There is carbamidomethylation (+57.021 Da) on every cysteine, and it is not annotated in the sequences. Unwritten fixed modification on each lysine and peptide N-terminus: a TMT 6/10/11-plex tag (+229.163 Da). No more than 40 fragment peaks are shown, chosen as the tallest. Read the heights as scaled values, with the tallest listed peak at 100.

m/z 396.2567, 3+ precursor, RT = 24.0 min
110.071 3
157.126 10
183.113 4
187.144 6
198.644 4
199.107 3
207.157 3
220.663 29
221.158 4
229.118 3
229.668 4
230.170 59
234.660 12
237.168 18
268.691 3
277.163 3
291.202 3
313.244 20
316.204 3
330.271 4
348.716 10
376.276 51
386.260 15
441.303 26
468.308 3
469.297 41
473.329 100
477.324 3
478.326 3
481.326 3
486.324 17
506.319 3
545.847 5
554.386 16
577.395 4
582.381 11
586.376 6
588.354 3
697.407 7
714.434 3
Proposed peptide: no reliable match
Measured neutral mass: 1185.748 Da

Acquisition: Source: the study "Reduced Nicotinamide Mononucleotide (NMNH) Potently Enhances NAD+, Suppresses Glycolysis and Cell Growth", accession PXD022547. Source organism: Homo sapiens. Recorded for this sample: material: cultured cells. The enzyme used for digestion was trypsin. The mass spectrometer used was Orbitrap Fusion Lumos, with HCD as the fragmentation method.